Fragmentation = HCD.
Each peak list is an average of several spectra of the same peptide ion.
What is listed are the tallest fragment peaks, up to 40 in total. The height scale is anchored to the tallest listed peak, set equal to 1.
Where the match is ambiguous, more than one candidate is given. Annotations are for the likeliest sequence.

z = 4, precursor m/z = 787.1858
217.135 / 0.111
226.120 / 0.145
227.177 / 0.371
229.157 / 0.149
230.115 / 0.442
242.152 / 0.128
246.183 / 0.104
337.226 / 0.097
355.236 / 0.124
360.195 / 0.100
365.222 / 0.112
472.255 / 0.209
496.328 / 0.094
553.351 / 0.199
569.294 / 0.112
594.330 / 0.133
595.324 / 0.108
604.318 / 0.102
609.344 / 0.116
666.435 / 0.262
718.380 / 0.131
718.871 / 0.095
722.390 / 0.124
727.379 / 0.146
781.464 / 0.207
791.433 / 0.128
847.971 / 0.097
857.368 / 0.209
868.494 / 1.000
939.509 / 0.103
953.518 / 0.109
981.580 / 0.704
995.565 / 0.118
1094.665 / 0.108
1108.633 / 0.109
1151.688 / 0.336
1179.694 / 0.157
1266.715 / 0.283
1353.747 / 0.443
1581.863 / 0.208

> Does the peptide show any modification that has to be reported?
No modifications to list.

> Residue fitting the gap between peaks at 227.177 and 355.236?
With a residue mass of 128.059, glutamine (Q) matches the gap of 128.059.

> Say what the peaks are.
246.18: y2+ +VK, 496.33: y4+ +HI, 553.35: y5+ +G, 666.44: y6+ +L, 781.46: y7+ +D, 868.49: y8+ +S, 981.58: y9+ +I, 1094.67: y10+ +L, 1151.69: y11+ +G, 1266.72: y12+ +D, 1353.75: y13+ +S, 1581.86: y15+ +DL, 791.43: y15++, 847.97: y16++ +I, 227.18: b2+ +IL, 355.24: b3+ +Q, 995.57: b9+, 1179.69: b11+ +LA, 229.16: y2-NH3+, 337.23: b3-H2O+, 594.33: b6-NH3+, 242.15: internal LQ, 595.32: b6-NH3+ iso1

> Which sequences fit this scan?
ILQGQALRDLANSAIDLSDGLISDLGHIVK (near certain, 99%)